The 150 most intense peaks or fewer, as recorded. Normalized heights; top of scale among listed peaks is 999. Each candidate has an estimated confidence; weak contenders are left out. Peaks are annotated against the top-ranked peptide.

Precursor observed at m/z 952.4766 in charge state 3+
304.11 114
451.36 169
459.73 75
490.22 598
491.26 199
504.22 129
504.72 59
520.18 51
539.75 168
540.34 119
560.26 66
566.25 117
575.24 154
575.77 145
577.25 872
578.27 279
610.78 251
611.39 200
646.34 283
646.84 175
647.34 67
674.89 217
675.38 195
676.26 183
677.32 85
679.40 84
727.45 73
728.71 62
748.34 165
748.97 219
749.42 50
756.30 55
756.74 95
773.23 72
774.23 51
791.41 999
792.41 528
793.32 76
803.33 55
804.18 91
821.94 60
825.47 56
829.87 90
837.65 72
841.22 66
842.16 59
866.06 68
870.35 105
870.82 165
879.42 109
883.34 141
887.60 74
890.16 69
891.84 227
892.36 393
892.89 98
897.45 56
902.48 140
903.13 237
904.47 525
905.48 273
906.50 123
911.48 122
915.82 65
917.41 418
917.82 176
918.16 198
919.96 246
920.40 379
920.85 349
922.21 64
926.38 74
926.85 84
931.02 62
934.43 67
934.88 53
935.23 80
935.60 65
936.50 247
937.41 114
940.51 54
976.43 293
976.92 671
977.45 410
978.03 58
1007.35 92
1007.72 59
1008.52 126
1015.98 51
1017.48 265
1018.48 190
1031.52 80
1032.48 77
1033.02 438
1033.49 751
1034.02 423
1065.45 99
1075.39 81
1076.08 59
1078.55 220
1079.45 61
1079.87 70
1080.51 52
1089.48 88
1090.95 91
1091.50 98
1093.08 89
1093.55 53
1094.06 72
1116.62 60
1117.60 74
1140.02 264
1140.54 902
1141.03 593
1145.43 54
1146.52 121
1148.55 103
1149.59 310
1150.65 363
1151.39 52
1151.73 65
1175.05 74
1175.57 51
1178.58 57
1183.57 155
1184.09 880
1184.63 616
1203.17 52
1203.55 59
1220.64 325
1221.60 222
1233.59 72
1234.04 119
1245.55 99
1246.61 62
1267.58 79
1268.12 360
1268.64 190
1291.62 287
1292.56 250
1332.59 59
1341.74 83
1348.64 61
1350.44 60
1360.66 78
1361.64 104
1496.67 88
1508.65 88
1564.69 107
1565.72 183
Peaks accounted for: {"304.11": "y2", "490.22": "y3", "577.25": "y4", "791.41": "y6", "904.47": "y7", "1017.48": "y8", "1116.62": "y9", "1245.55": "y10", "1360.66": "y11", "1564.69": "y13", "936.50": "b6", "1078.55": "b8", "1149.59": "b9", "1220.64": "b10", "1291.62": "b11", "1348.64": "b12", "674.89": "b12++", "748.34": "b13++", "870.35": "b15++", "920.40": "b16++", "976.92": "b17++", "1033.49": "b18++", "1140.54": "b20++", "1184.09": "b21++", "560.26": "y4-NH3", "491.26": "y3 13C", "578.27": "y4 13C", "792.41": "y6 13C", "905.48": "y7 13C", "937.41": "b6 13C", "1018.48": "y8 13C", "1079.45": "b8 13C", "1221.60": "b10 13C", "1246.61": "y10 13C", "1292.56": "b11 13C"}
Candidate: (tmtpro)-C(cam)AEATVAAAAAGFDEVILDVSWER
Est. probability: 99%
Modified residues: a TMTpro tag on the N-terminus and carbamidomethylation on C1 | Precursor mass error: -1.8 ppm | Share of listed intensity explained: 43% | Bond coverage: 15 of 23 | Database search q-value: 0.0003 | From protein: Hydride transferase 1 (KY5_0706, A0A291Q2M9) | Residues: 256-279 | Order not fixed by the main ion series: C1-V6, D19-V20, E23-R24

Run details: Source species: Streptomyces formicae. Recorded for this sample: material: whole-cell biomass; medium: SFM agar; time: 5 days growth. Digested with trypsin. Fragmentation was carried out by CID, with Orbitrap Eclipse as the instrument. Low-resolution MS/MS; allow 0.5 m/z on fragment masses.